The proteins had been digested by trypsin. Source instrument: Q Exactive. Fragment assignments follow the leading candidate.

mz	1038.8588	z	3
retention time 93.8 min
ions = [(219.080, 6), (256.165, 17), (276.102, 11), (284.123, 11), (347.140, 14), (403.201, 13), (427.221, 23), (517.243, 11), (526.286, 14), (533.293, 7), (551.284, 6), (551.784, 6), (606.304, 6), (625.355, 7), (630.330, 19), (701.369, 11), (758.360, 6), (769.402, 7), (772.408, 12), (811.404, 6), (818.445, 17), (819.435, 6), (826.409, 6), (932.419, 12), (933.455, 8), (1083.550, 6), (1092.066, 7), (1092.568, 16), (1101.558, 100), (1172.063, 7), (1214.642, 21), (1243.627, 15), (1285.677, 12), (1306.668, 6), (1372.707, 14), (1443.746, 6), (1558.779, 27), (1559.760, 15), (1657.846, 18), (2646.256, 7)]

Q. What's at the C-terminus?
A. It is lysine (K).

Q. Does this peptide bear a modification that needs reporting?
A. Yes. Reportable: oxidation on M4 and carbamidomethylation on C9.

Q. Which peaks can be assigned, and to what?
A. y4 (533.293); y6 +WV (818.445); y7 +D (933.455); y9 +PA (1101.558); y9++ (551.284); y10 +I (1214.642); y11 +A (1285.677); y12 +S (1372.707); y13 +A (1443.746); y14 +D (1558.779); y15 +V (1657.846); y20++ (1092.066); b3 +ALA (256.165); b4 +M[Oxidation] (403.201); b6 +QV (630.330); b7 +A (701.369); b8 +A (772.408); y9-H2O (1083.550); internal AM[Oxidation] (219.080); internal M[Oxidation]Q (276.102); internal PAD (284.123); internal AM[Oxidation]Q (347.140); internal PTVE (427.221); internal PTVEV (526.286); internal PTVEVV (625.355); y9++ M+1 (551.784); y20++ M+1 (1092.568)

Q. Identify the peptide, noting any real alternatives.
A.
1) ALAM[Oxidation]QVAAC[Carbamidomethyl]PTVEVVDASAIPADWVEKEK: 99%

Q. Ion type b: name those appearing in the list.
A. b3, b4, b6, b7 and b8.

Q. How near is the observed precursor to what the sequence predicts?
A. theoretical_mz=1038.8544; error=+4.3 ppm.

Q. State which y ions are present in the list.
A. y4, y6, y7, y9, y10, y11, y12, y13, y14, y15 and y20.

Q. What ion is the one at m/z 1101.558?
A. m/z: 1101.558 | Ion: y9 | Description: the last 9 residues (PADWVEKEK), charge 1+